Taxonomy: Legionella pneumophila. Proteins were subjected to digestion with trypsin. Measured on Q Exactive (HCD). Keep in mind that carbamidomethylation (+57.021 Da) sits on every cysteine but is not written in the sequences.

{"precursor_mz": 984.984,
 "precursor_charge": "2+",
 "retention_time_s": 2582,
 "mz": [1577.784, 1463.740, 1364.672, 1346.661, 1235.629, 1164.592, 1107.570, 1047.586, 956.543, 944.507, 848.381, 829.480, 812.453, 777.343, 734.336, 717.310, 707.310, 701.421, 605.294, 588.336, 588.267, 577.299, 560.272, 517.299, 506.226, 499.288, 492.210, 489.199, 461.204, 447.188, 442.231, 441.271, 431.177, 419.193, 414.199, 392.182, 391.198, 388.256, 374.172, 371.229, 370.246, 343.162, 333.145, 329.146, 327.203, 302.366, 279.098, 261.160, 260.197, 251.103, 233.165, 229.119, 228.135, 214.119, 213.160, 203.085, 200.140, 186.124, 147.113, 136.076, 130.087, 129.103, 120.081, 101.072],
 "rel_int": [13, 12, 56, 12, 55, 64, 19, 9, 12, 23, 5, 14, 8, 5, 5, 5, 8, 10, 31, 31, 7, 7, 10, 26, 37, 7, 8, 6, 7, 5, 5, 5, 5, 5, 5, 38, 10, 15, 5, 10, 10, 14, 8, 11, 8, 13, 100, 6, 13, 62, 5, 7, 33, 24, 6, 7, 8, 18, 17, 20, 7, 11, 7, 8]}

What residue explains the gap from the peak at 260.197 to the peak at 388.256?
Subtraction gives 128.059, which matches the residue mass of glutamine (Q) (128.059).

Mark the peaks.
y1 +K at 147.113, y2 +I at 260.197, y3 +Q at 388.256, y4 +E at 517.299, y5 +A at 588.336, y6 +L at 701.421, y7 +Q at 829.480, y8 +D at 944.507, y9 +Y at 1107.570, y10 +G at 1164.592, y11 +A at 1235.629, y12 +E at 1364.672, y13 +V at 1463.740, y14 +N at 1577.784, b2 +DY at 279.098, b3 +I at 392.182, b4 +N at 506.226, b5 +V at 605.294, b6 +E at 734.336, y1-H2O at 129.103, y1-NH3 at 130.087, y3-H2O at 370.246, y3-NH3 at 371.229, y4-H2O at 499.288, y7-NH3 at 812.453, y12-H2O at 1346.661, b3-H2O at 374.172, b4-NH3 at 489.199, b5-NH3 at 588.267, b6-NH3 at 717.310, a2 at 251.103, a5 at 577.299, internal-NV-CO at 186.124, internal-IN-CO at 200.140, internal-NV at 214.119, internal-IN at 228.135, internal-VE at 229.119, internal-INV at 327.203, internal-AEQ at 329.146, internal-NVE at 343.162, internal-YIN at 391.198, internal-NVEA at 414.199, internal-QLAE at 442.231, imm(Q) at 101.072, imm(Y) at 136.076

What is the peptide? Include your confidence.
1) DYINVEAGYDQLAEQIK - 0.99

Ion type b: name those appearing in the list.
b2, b3, b4, b5 and b6.

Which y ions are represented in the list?
y1, y2, y3, y4, y5, y6, y7, y8, y9, y10, y11, y12, y13 and y14.

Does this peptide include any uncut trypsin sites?
No.